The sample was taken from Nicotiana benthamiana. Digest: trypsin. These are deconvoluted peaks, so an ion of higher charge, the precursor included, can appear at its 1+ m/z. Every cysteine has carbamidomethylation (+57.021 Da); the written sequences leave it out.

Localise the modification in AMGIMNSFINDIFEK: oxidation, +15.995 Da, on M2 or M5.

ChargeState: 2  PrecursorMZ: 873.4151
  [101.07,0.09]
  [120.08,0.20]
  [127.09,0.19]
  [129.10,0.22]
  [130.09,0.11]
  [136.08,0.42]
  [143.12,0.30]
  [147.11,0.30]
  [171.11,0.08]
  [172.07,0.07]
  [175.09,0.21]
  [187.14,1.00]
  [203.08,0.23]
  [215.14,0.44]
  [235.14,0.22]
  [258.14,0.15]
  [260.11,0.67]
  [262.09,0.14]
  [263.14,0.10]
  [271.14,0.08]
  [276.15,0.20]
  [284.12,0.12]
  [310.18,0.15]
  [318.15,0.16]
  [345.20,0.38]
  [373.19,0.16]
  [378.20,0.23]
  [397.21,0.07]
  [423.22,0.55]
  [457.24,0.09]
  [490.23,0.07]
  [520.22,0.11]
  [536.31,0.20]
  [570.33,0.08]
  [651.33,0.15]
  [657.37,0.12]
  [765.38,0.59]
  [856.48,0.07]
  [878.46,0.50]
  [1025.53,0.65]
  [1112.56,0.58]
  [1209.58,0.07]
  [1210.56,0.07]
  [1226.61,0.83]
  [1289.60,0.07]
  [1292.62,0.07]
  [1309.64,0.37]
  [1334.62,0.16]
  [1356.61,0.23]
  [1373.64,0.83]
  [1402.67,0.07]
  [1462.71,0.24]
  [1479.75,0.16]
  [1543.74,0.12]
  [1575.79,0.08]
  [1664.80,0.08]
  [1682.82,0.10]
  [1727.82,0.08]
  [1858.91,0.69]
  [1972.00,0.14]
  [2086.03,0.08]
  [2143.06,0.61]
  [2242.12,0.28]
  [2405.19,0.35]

Take b2 at 203.08, b3 at 260.11 and y11 at 1373.64: this evidence fits M5 and not M2. The modification lies on M5, hence AMGIM(+15.99)NSFINDIFEK.

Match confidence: 99%
Assignments: [(147.11, "y1"), (276.15, "y2"), (423.22, "y3"), (536.31, "y4"), (651.33, "y5"), (765.38, "y6"), (878.46, "y7"), (1025.53, "y8"), (1112.56, "y9"), (1226.61, "y10"), (1373.64, "y11"), (1543.74, "y13"), (203.08, "b2"), (260.11, "b3"), (373.19, "b4"), (520.22, "b5"), (129.10, "y1-H2O"), (130.09, "y1-NH3"), (258.14, "y2-H2O"), (1209.58, "y10-NH3"), (1309.64, "y11-CH4SO"), (1356.61, "y11-NH3"), (1479.75, "y13-CH4SO"), (175.09, "a2"), (345.20, "a4"), (143.12, "int GI-CO"), (171.11, "int GI"), (262.09, "int M(+15.99)N"), (318.15, "int GIM(+15.99)"), (490.23, "int FIND"), (120.08, "imm(F)")]